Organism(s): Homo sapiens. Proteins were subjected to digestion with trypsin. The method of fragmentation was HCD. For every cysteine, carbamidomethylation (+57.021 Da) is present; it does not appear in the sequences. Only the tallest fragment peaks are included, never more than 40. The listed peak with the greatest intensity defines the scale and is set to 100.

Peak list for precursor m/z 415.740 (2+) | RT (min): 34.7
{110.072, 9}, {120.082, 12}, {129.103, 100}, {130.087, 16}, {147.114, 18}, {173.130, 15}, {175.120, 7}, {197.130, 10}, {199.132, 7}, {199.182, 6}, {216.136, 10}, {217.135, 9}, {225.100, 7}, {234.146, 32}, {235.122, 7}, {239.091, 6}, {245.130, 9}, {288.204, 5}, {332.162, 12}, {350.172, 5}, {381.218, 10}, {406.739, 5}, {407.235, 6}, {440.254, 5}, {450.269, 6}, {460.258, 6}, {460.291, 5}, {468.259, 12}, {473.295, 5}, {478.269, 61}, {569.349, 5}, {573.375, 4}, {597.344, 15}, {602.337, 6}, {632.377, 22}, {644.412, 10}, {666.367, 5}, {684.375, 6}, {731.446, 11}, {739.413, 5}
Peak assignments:
| m/z | ion |
|---|---|
| 120.08 | immonium F |
| 129.10 | y(1)-H2O |
| 130.09 | y(1)-NH3 |
| 147.11 | y(1) |
| 197.13 | a(2) |
| 216.14 | y(2)-H2O |
| 217.14 | int PF-CO |
| 234.15 | y(2) |
| 245.13 | int PF |
| 332.16 | int PFS |
| 381.22 | y(3) |
| 406.74 | precursor-H2O^2 |
| 407.24 | precursor-NH3^2 |
| 450.27 | b(4) |
| 460.26 | y(4)-H2O |
| 478.27 | y(4) |
| 569.35 | a(5) |
| 597.34 | b(5) |
| 666.37 | b(6)-H2O |
| 684.38 | b(6) |
Candidates:
1. (pyro)-QLKPFSK 90%
Monoisotopic mass: 829.4698 Da | Matched intensity: 69% | Backbone bonds with an ion: 4 of 6 | Protein match: Breast cancer anti-estrogen resistance protein 3 (BCAR3, O75815) | Location: 683-689 | Species: Homo sapiens | Precursor neutral mass: 829.465 Da